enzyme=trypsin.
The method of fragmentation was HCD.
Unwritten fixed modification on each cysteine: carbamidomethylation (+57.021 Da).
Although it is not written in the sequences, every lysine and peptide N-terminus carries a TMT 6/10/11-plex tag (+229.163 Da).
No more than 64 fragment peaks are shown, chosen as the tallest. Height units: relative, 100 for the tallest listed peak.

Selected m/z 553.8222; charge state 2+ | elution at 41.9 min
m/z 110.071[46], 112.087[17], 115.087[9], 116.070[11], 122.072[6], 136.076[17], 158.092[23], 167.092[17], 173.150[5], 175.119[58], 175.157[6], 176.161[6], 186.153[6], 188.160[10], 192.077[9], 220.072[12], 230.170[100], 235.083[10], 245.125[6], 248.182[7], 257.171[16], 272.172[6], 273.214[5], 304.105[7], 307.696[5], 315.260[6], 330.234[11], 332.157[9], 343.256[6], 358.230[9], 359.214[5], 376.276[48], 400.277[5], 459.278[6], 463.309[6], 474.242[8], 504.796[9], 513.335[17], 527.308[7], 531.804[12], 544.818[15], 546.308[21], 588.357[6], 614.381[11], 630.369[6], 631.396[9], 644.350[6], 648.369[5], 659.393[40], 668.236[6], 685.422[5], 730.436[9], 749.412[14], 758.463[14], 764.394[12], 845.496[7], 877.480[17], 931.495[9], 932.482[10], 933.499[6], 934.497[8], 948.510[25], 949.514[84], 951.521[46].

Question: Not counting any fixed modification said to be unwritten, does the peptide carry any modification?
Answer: None to report.

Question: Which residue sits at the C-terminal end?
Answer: Residue: arginine (R).

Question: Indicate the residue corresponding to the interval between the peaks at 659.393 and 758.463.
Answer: The gap is 99.070, which matches valine (V), residue mass 99.068.

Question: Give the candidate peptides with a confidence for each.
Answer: QTSLVSSR, 0.99

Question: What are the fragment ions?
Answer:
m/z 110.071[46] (?), 112.087[17] (immonium R-NH3), 115.087[9] (?), 116.070[11] (?), 122.072[6] (?), 136.076[17] (?), 158.092[23] (y1-NH3), 167.092[17] (?), 173.150[5] (?), 175.119[58] (y1), 175.157[6] (?), 176.161[6] (?), 186.153[6] (?), 188.160[10] (?), 192.077[9] (?), 220.072[12] (?), 230.170[100] (cleaved tag), 235.083[10] (?), 245.125[6] (y2-NH3), 248.182[7] (?), 257.171[16] (?), 272.172[6] (?), 273.214[5] (?), 304.105[7] (?), 307.696[5] (?), 315.260[6] (?), 330.234[11] (a1), 332.157[9] (y3-NH3), 343.256[6] (?), 358.230[9] (b1), 359.214[5] (?), 376.276[48] (?), 400.277[5] (?), 459.278[6] (b2), 463.309[6] (?), 474.242[8] (?), 504.796[9] (?), 513.335[17] (?), 527.308[7] (?), 531.804[12] (?), 544.818[15] (precursor-H2O++), 546.308[21] (b3), 588.357[6] (?), 614.381[11] (?), 630.369[6] (?), 631.396[9] (a4), 644.350[6] (?), 648.369[5] (y6), 659.393[40] (b4), 668.236[6] (?), 685.422[5] (?), 730.436[9] (?), 749.412[14] (y7), 758.463[14] (b5), 764.394[12] (?), 845.496[7] (b6), 877.480[17] (?), 931.495[9] (?), 932.482[10] (?), 933.499[6] (?), 934.497[8] (?), 948.510[25] (?), 949.514[84] (?), 951.521[46] (?).

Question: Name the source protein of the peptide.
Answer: SNW domain-containing protein 1 (SNW1, Q13573), residues 31 to 38.

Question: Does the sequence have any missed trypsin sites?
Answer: It has none.

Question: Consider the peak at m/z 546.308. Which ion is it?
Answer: Assignment for m/z 546.308: b3, i.e. the first 3 residues (QTS), charge 1+.

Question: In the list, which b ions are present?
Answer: b1, b2, b3, b4, b5 and b6.